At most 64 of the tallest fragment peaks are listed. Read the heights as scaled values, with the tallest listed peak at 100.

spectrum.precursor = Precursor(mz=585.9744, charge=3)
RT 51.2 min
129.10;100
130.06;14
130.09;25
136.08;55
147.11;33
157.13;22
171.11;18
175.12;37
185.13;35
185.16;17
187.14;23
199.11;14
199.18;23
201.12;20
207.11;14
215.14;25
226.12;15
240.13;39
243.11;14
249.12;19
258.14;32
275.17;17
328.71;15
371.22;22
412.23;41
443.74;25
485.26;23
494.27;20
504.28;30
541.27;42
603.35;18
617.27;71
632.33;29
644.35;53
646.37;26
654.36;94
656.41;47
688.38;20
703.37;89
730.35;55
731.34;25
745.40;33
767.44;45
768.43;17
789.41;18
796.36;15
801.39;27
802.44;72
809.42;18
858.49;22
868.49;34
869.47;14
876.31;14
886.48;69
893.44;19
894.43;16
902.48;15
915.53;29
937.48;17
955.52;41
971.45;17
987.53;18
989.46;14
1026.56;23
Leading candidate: KNQMDIASTLLEHGAK (very strong)
Modifications: none
Chemical formula: C74H126N22O25S
Calculated monoisotopic mass: 1754.8985 Da
Intensity explained: 38%
Neutral mass: 1754.901 Da
Order taken from the database: K1-D5, G14-A15
Ion assignments: {"129.10": "y1-H2O", "130.09": "y1-NH3", "147.11": "y1", "201.12": "y2-NH3", "226.12": "b2-NH3", "258.14": "y3-NH3", "275.17": "y3", "412.23": "y4", "541.27": "y5", "617.27": "b5", "654.36": "y6", "730.35": "b6", "767.44": "y7", "801.39": "b7", "868.49": "y8", "955.52": "y9", "971.45": "b9-H2O", "989.46": "b9", "1026.56": "y10"}
Probably co-isolated: GSILVATDVAAR (2+, m/z 586.83): y1 175.12, y6 632.33, y7 703.37, y8 802.44, y9 915.53

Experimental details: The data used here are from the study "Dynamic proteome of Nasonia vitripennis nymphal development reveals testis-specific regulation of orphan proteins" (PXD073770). Sample: Nasonia vitripennis. Digestion: trypsin. Spectra from Q Exactive HF.